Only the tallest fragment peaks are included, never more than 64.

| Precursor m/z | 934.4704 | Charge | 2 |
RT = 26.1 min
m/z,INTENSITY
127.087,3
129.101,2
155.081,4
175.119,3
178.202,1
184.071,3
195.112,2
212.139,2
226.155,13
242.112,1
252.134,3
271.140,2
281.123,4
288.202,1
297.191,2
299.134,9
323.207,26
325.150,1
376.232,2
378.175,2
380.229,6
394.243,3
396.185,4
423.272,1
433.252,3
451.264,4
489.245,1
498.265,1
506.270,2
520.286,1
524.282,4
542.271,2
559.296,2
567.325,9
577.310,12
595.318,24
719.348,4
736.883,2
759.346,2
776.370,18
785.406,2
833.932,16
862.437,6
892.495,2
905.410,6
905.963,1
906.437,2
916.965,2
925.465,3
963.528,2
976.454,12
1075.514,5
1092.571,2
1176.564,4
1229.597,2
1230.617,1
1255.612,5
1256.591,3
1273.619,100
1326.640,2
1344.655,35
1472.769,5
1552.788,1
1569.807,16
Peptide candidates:
1. GSGPPKAPTVAEGPSSC[+57.0215]LR	0.99
Chemical formula: C78H130N24O27S | Precursor error: +0.2 ppm | Matched intensity: 93% | Order not shown by the fragments: P14-C17
Fragment matches: 1273.62: y12, 1344.66: y13, 323.21: internal-PPK, 595.32: b7, 776.37: y7, 833.93: y16²⁺, 1569.81: y15, 226.16: internal-PK, 577.31: b7-H2O, 976.45: y9, 299.13: b4, 567.33: a7, 380.23: internal-GPPK, 905.41: y8, 862.44: y17²⁺, 1075.51: y10, 1255.61: y12-H2O, 1472.77: y14, 281.12: b4-H2O, 396.19: b5, 524.28: b6, 155.08: internal-GP, 1176.56: y11, 719.35: y6, 127.09: internal-GP-CO, 175.12: y1, 1256.59: y12-NH3, 184.07: b3-H2O, 252.13: internal-GPP, 925.47: prec-H2O²⁺, 394.24: internal-PPKA, 1092.57: b12, 378.18: b5-H2O, 785.41: y15²⁺, 506.27: b6-H2O, 1326.64: y13-H2O, 271.14: a4, 1229.60: b14-NH3, 892.50: b10, 297.19: internal-PKA, 759.35: y7-NH3, 736.88: y14²⁺, 195.11: internal-PP, 963.53: b11, 288.20: y2, 1552.79: y15-NH3, 242.11: internal-SGP, 905.96: y18²⁺

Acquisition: The sample: run type: standard. Note that fragmentation was by HCD. Source: synthetic peptides.